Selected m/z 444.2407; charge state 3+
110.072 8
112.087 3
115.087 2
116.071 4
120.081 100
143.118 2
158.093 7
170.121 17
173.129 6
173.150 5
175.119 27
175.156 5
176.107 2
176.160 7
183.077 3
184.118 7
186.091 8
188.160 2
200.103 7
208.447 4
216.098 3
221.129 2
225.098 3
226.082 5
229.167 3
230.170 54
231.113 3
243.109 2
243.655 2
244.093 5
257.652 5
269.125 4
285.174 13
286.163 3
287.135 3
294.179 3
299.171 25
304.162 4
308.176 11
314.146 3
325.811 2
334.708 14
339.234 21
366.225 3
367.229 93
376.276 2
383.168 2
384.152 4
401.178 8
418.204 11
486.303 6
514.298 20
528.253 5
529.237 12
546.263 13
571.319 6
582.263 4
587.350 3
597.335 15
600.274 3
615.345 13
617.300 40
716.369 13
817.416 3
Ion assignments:
imm H 110.072
imm R-NH3 112.087
imm F 120.081
y1-NH3 158.093
y1 175.119
b1^2 184.118
int AQ 200.103
int NE-CO 216.098
int NE-H2O 226.082
whole tag 230.170
int QN 243.109
int NE 244.093
b2^2 257.652
y2-NH3 287.135
b3-H2O^2 299.171
y2 304.162
b3^2 308.176
int AQN 314.146
a1 339.234
b1 367.229
y3-NH3 401.178
y3 418.204
a2 486.303
b2 514.298
y4-H2O 528.253
y4-NH3 529.237
y4 546.263
a3 587.350
b3-H2O 597.335
y5-NH3 600.274
b3 615.345
y5 617.300
y6 716.369
y7 817.416
Possible sequences: {"[TMT6plex]-HFTVAQNER": "99%"}
PTMs: a TMT 6/10/11-plex tag on the N-terminus | Chemical formula: C55[13C]4H92N17[15N]O17 | Error: +0.8 ppm

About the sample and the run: The biological source of the sample is Homo sapiens. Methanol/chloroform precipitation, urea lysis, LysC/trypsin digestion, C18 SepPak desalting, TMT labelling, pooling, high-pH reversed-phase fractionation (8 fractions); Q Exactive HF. Experimental condition: run type: fraction series; material: cells; fraction: 7. The sample was digested using trypsin. The instrument in this experiment was Q Exactive HF; ions were fragmented by HCD.